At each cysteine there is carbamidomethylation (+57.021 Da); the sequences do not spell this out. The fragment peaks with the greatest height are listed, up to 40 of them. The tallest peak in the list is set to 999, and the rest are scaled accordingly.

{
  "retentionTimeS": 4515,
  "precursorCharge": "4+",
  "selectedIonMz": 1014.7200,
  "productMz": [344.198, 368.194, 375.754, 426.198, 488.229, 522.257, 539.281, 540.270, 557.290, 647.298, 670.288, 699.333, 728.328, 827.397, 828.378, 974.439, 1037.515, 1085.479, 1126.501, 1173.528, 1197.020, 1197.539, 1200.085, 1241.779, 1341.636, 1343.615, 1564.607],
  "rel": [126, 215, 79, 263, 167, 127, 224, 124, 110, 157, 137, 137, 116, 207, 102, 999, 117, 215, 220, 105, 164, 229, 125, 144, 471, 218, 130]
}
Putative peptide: DNLTLWTDLSEAPAATEEQQQSSQAPAAQPTEGKADQE
Probability: 60%
Competing matches: something else (confidence 40%)
Fragment ions:
974.439  y9
1341.636  y13
426.198  b4-H2O
539.281  b5-H2O
1085.479  y10-NH3
368.194  int(QAPA)
827.397  b7-NH3
647.298  y6
540.270  b5-NH3
557.290  b5
1173.528  y11

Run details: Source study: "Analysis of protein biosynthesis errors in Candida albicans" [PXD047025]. The biological material was derived from Candida albicans. The digestion used trypsin. The instrument was Q Exactive.